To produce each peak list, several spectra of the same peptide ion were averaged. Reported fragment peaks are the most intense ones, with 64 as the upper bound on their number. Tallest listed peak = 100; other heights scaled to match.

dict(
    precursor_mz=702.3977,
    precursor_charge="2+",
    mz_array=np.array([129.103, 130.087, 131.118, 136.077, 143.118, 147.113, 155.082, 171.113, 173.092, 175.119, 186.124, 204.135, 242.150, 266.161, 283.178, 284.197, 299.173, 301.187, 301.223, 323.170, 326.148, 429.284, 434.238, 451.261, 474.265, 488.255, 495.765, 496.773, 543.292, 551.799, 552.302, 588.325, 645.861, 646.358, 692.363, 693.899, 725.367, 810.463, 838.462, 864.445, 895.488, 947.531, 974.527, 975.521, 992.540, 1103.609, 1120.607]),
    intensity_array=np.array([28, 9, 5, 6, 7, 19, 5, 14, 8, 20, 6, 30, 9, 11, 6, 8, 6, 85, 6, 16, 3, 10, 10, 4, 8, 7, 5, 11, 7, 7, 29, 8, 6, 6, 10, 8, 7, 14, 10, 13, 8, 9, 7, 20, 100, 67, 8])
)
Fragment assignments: 323.170 y_3, 451.261 y_4, 588.325 y_5, 838.462 y_7, 895.488 y_8, 992.540 y_9, 496.773 y_9++, 1120.607 y_10, 645.861 y_12++, 171.113 b_2, 284.197 b_3, 434.238 y_4-NH3, 975.521 y_9-NH3, 488.255 y_9-NH3++, 143.118 a_2, 155.082 internal PG, 242.150 internal IQ, 266.161 internal HK, 283.178 internal KPG, 299.173 internal GIQ, 646.358 y_12++ iso1
ID: IGIQPGHIHKPGK with a sodium ion in place of a proton (+21.982 Da) (unlocalised)
Reliability: 99%
Protein: Succinate--CoA ligase [ADP-forming] subunit alpha (sucD, P0AGE9)
Organism: Escherichia coli

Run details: Source species: Escherichia coli. Peptide fragmentation: HCD.